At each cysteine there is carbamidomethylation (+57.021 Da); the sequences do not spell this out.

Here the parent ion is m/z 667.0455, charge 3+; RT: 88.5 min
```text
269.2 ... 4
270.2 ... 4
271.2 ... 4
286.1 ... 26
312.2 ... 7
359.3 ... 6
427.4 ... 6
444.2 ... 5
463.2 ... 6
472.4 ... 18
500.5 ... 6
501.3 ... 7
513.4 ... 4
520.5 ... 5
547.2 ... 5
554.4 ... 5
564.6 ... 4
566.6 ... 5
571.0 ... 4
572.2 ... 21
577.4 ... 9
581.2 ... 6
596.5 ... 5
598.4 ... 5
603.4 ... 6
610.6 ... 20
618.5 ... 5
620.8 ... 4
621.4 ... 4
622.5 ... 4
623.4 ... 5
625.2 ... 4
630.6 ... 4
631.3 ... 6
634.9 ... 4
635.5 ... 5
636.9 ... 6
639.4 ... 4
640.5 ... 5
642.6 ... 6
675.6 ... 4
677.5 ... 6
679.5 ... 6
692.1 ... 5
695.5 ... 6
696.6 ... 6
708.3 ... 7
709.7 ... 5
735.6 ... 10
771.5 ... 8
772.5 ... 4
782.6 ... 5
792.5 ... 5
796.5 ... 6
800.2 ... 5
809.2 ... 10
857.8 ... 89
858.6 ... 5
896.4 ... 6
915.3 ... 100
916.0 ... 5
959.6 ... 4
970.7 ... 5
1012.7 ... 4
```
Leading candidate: GIDPFSLDALAKEGIIALR (prob. 99%)
Precursor error: -0.2 ppm
Share of listed intensity explained: 57%
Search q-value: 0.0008
Peak annotations:
y(3): 359.3
y(4): 472.4
y(6): 642.6
y(7): 771.5
y(9): 970.7
y(12)²⁺: 635.5
y(13)²⁺: 692.1
y(14)²⁺: 735.6
y(15)²⁺: 809.2
y(16)²⁺: 857.8
y(16)³⁺: 572.2
y(17)²⁺: 915.3
y(17)³⁺: 610.6
b(3): 286.1
y(7) iso1: 772.5

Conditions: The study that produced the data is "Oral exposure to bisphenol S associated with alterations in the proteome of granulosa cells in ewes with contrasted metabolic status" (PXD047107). The sample derives from Ovis aries. Conditions of this sample: strain: Ile-de-France; material: granulosa cells from preovulatory follicles; fraction: gel band 2. Protease used: trypsin. The experiment used LTQ Orbitrap Velos as its mass spectrometer. Expect fragment mass errors of up to 0.5 m/z.